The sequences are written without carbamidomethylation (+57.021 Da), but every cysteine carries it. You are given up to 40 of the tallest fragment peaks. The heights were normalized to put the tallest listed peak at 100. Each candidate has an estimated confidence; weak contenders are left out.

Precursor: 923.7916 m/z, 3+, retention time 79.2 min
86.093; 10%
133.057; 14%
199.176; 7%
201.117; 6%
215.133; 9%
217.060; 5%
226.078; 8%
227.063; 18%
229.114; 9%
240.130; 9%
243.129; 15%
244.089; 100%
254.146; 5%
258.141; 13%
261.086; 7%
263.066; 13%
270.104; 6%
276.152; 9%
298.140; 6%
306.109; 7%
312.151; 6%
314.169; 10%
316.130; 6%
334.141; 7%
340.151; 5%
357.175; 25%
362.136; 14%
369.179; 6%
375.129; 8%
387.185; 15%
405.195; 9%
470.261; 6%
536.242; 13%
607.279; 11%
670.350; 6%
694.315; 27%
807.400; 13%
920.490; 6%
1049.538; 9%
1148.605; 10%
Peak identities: 276.152 y2+; 405.195 y3+; 536.242 y4+; 607.279 y5+; 694.315 y6+; 807.400 y7+; 920.490 y8+; 1049.538 y9+; 1148.605 y10+; 244.089 b2+; 357.175 b3+; 470.261 b4+; 670.350 b6+; 258.141 y2-H2O+; 387.185 y3-H2O+; 226.078 b2-H2O+; 227.063 b2-NH3+; 340.151 b3-NH3+; 306.109 int SAM(ox); 314.169 int IEA; 316.130 int M(ox)SV-H2O; 334.141 int M(ox)SV; 362.136 int VM(ox)D
Best match: DQIIEAVSAM(ox)SVM(ox)DVVELISAMEEK - confident, 99%
Chemical formula: C116H197N27O44S3 | Mass error: +13.0 ppm | Share of listed intensity explained: 71% | Bonds covered: 13 of 24 | Observed mass: 2768.353 Da | Order not shown by the fragments: D1-Q2, E5-A6, V7-V15, E24-K25

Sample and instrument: enzyme=trypsin.